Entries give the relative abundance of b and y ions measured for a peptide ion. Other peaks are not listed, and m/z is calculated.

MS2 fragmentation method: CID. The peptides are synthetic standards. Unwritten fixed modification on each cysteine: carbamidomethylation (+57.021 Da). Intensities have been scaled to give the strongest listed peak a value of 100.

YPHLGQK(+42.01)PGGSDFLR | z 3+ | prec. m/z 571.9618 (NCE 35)
261.123 | 1 [b2]
275.653 | 4 [y4++]
398.182 | 1 [b3]
424.717 | 100 [y8++]
433.730 | 50 [b7++]
435.271 | 5 [y3]
482.256 | 7 [b8++]
509.769 | 10 [y9++]
511.266 | 11 [b4]
539.277 | 7 [b10++]
550.298 | 4 [y4]
582.793 | 1 [b11++]
602.309 | 1 [y11++]
637.330 | 5 [y5]
640.307 | 3 [b12++]
658.852 | 4 [y12++]
694.352 | 9 [y6]
696.346 | 7 [b6]
713.841 | 15 [b13++]
751.373 | 14 [y7]
770.383 | 4 [b14++]
775.907 | 2 [y14++]
848.426 | 76 [y8]
866.452 | 39 [b7]

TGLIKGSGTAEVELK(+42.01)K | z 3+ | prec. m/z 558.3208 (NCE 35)
272.160 | 15 [b3]
280.176 | 1 [y4++]
317.218 | 26 [y2]
329.710 | 31 [y5++]
357.711 | 3 [b8++]
385.245 | 33 [b4]
394.232 | 10 [y6++]
408.235 | 4 [b9++]
429.750 | 18 [y7++]
430.302 | 48 [y3]
443.753 | 18 [b10++]
480.274 | 5 [y8++]
508.275 | 100 [b11++]
513.340 | 11 [b5]
552.301 | 33 [y10++]
559.345 | 3 [y4]
570.361 | 2 [b6]
580.812 | 5 [y11++]
622.330 | 32 [b13++]
644.859 | 14 [y12++]
657.393 | 6 [b7]
658.413 | 73 [y5]
678.872 | 13 [b14++]
701.401 | 23 [y13++]
714.414 | 3 [b8]
757.943 | 24 [y14++]
763.925 | 65 [b15++]
786.454 | 5 [y15++]
787.456 | 41 [y6]
815.462 | 16 [b9]
858.493 | 9 [y7]
886.499 | 19 [b10]
1015.542 | 23 [b11]
1016.562 | 5 [y9]

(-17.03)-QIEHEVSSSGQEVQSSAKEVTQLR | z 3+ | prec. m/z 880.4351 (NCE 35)
288.203 | 1 [y2]
310.637 | 2 [b5++]
360.172 | 2 [b6++]
403.688 | 1 [b7++]
416.262 | 2 [y3]
437.261 | 2 [y7++]
472.780 | 2 [y8++]
490.720 | 2 [b9++]
491.225 | 17 [b4]
516.296 | 2 [y9++]
517.309 | 9 [y4]
559.812 | 4 [y10++]
583.260 | 2 [b11++]
616.378 | 13 [y5]
620.267 | 36 [b5]
623.841 | 3 [y11++]
647.781 | 6 [b12++]
673.375 | 11 [y12++]
697.315 | 2 [b13++]
719.336 | 34 [b6]
737.897 | 4 [y13++]
745.420 | 23 [y6]
761.344 | 2 [b14++]
801.926 | 4 [y14++]
804.860 | 3 [b15++]
806.368 | 12 [b7]
830.437 | 21 [y15++]
848.376 | 21 [b16++]
873.515 | 8 [y7]
893.400 | 3 [b8]
917.469 | 25 [y17++]
944.552 | 14 [y8]
960.985 | 100 [y18++]
980.432 | 4 [b9]
1010.519 | 71 [y19++]
1012.464 | 7 [b19++]
1031.584 | 11 [y9]
1037.453 | 2 [b10]
1061.998 | 2 [b20++]
1075.040 | 40 [y20++]
1112.522 | 1 [b21++]
1118.616 | 25 [y10]
1143.570 | 4 [y21++]
1165.512 | 7 [b11]
1176.551 | 2 [b22++]
1208.091 | 2 [y22++]
1233.093 | 2 [b23++]
1246.675 | 21 [y11]
1294.555 | 10 [b12]
1345.743 | 5 [y12]
1393.623 | 6 [b13]
1474.786 | 2 [y13]
1521.682 | 2 [b14]

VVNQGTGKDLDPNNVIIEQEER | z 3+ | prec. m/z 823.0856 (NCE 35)
304.162 | 1 [y2]
313.187 | 1 [b3]
402.198 | 2 [y6++]
433.204 | 5 [y3]
441.246 | 2 [b4]
458.740 | 5 [y7++]
498.267 | 2 [b5]
506.775 | 3 [b10++]
508.275 | 3 [y8++]
561.263 | 9 [y4]
564.288 | 5 [b11++]
565.296 | 2 [y9++]
599.315 | 3 [b6]
612.815 | 2 [b12++]
622.318 | 1 [y10++]
656.336 | 2 [b7]
669.836 | 6 [b13++]
670.844 | 41 [y11++]
690.305 | 31 [y5]
726.857 | 11 [b14++]
728.357 | 3 [y12++]
776.392 | 100 [b15++]
784.431 | 7 [b8]
784.899 | 6 [y13++]
803.389 | 59 [y6]
832.934 | 12 [b16++]
842.413 | 2 [y14++]
889.476 | 11 [b17++]
899.458 | 4 [b9]
906.460 | 2 [y15++]
916.473 | 82 [y7]
934.971 | 6 [y16++]
953.997 | 6 [b18++]
985.495 | 4 [y17++]
1012.542 | 8 [b10]
1014.006 | 8 [y18++]
1015.542 | 11 [y8]
1018.026 | 4 [b19++]
1078.035 | 3 [y19++]
1082.548 | 5 [b20++]
1127.569 | 33 [b11]
1129.585 | 6 [y9]
1135.056 | 13 [y20++]
1147.069 | 3 [b21++]
1184.591 | 1 [y21++]
1243.628 | 1 [y10]
1340.680 | 4 [y11]
1551.776 | 2 [b15]

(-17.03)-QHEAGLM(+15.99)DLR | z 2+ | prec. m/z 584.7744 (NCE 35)
175.119 | 5 [y1]
249.098 | 54 [b2]
253.603 | 1 [b5++]
288.203 | 94 [y2]
378.141 | 61 [b3]
403.230 | 15 [y3]
449.178 | 57 [b4]
506.199 | 35 [b5]
550.265 | 34 [y4]
619.283 | 18 [b6]
663.349 | 18 [y5]
720.371 | 97 [y6]
766.319 | 14 [b7]
791.408 | 70 [y7]
881.346 | 100 [b8]
920.451 | 48 [y8]
994.430 | 12 [b9]

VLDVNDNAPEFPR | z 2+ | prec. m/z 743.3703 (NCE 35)
213.160 | 1 [b2]
272.172 | 15 [y2]
328.187 | 10 [b3]
419.240 | 13 [y3]
427.255 | 8 [b4]
541.298 | 4 [b5]
548.283 | 3 [y4]
579.781 | 3 [y10++]
637.294 | 7 [y11++]
645.336 | 100 [y5]
656.325 | 6 [b6]
693.836 | 2 [y12++]
716.373 | 18 [y6]
770.368 | 5 [b7]
830.416 | 12 [y7]
841.405 | 30 [b8]
938.458 | 2 [b9]
945.442 | 10 [y8]
1059.485 | 27 [y9]
1067.500 | 4 [b10]
1158.554 | 6 [y10]
1214.569 | 13 [b11]
1273.581 | 9 [y11]